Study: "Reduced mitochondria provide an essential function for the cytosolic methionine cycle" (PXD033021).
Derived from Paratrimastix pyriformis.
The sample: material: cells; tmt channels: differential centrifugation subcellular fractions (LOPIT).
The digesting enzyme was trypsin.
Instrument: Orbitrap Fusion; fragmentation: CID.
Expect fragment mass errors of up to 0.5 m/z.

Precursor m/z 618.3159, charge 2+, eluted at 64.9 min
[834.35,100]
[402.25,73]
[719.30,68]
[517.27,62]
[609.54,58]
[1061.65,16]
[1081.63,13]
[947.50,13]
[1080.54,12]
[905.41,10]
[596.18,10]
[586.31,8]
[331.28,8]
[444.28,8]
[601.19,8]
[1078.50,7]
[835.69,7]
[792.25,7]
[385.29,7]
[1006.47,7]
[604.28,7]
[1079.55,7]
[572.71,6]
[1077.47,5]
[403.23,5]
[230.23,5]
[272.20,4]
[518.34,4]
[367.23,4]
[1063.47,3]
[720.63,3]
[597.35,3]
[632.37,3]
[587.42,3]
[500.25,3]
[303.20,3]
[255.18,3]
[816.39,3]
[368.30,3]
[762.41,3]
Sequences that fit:
- (tmt)-TLC(cam)DDLNR - 99%
Formula: C47[13C]4H87N14[15N]O18S; Bonds covered: 7 of 7; Protein match: Cytosolic iron-sulfur protein assembly protein CIAO1 homolog (PAPYR_1294, A0ABQ8USK4); Location: 640-647; Order not shown by the fragments: none
Interpreted peaks:
b5 834.35
y3 402.25
b4 719.30
y4 517.27
prec-H2O²⁺ 609.54
b7 1061.65
b6 947.50
y7 905.41
b3-H2O 586.31
b1 331.28
b2 444.28
y6 792.25
y3-NH3 385.29
b3 604.28
y3+i 403.23
y2-NH3 272.20
y4+i 518.34
y5 632.37
b3-H2O+i 587.42
y4-NH3 500.25
a1 303.20
b5-H2O 816.39